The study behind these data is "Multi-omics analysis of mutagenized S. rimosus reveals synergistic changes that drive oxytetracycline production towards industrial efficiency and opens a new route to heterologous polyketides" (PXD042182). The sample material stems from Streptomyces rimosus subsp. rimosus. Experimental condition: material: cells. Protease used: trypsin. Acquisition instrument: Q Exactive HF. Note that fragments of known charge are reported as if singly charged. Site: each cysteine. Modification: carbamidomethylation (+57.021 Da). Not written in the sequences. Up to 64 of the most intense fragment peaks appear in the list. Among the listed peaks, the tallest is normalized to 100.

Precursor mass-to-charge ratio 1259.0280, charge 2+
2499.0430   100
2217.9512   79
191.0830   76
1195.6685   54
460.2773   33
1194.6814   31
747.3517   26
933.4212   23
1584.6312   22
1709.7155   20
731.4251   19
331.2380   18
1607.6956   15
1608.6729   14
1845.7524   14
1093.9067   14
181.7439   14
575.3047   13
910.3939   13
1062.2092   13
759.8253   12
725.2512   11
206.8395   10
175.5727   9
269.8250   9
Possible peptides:
  SPDGSVEHTGDNTTGEGEGDDEAIK [probable]
Formula: C99H153N29O48
Explained intensity: 41%
Cleavages seen: 8 of 24
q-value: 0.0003
Protein match: General stress protein 16U (yceD8, A0ABY3Z8F8)
Organism: Streptomyces rimosus
Order not fixed by the main ion series: S1-D3, G4-E7, H8-T9, G10-E16, G17-E18, G19-D20, A23-K25
Ion assignments:
  331.24 y3
  460.28 y4
  575.30 y5
  747.35 y7
  933.42 y9
  1607.70 y16
  1845.75 y18
  2217.95 y22
  910.39 b9
  1584.63 b16
  1093.91 b22(2+)